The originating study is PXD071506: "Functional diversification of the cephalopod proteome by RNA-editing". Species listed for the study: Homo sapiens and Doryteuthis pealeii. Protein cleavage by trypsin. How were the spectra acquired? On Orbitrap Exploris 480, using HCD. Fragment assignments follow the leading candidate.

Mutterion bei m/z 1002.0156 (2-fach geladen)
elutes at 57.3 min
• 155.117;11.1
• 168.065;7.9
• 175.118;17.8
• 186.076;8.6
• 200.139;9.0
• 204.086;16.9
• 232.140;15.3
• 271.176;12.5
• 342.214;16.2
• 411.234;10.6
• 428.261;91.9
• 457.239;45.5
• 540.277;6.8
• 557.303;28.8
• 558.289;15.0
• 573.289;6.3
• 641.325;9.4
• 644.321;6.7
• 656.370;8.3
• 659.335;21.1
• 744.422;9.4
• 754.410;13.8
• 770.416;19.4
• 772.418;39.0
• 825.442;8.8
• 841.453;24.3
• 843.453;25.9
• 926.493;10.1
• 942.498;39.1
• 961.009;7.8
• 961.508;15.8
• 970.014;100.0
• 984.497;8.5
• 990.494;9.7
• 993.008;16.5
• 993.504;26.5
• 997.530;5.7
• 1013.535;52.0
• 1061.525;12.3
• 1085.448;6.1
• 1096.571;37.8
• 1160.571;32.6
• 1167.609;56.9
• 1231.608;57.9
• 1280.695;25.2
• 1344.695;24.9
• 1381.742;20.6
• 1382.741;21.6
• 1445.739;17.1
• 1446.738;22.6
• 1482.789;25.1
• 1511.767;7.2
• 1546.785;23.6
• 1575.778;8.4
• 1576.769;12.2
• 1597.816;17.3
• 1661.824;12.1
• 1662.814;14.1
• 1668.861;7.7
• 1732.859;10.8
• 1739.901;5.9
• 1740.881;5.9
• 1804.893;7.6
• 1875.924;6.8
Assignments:
  970.01 precursor-CH4SO++
  428.26 y4
  1231.61 y12
  1167.61 y12-CH4SO
  1013.54 y10
  457.24 b5
  942.50 y9
  772.42 b8
  1096.57 y11-CH4SO
  1160.57 y11
  557.30 y5
  993.50 precursor-NH3++
  843.45 b9
  1280.70 y13-CH4SO
  1482.79 y15-CH4SO
  1344.70 y13
  841.45 y8
  1546.79 y15
  1446.74 y14 isotope
  1382.74 y14-CH4SO isotope
  659.34 b7
  1381.74 y14-CH4SO
  770.42 y7
  175.12 y1
  1597.82 y16-CH4SO
  1445.74 y14
  993.01 precursor-H2O++
  342.21 b4
  232.14 y2
  558.29 b6
  1662.81 y16 isotope
  754.41 b8-H2O
  271.18 b3
  1061.53 b11
  1576.77 b16 isotope
  1661.82 y16
  1732.86 y17
  411.23 y4-NH3
  926.49 b10-CH4SO
  990.49 b10
  641.33 b7-H2O
  744.42 a8
  200.14 b2
  825.44 b9-H2O
  1575.78 b16
  656.37 y6
  1668.86 y17-CH4SO
  1511.77 b16-CH4SO
  540.28 b6-H2O
  1739.90 y18-CH4SO
  997.53 b11-CH4SO
Proposed sequence: KAAADTTLAM(+15.99)ATANVEPVGR [confident, 99%]
Formula: C83H143N25O30S; Theoretical neutral mass: 2002.0153 Da; Share of listed intensity explained: 91%; Backbone bonds with an ion: 17 of 19; From protein: Guanine nucleotide-binding protein subunit beta (Q6TQF6); Measured neutral mass: 2002.017 Da; Residues whose order the peaks leave open: K1-A2, P17-V18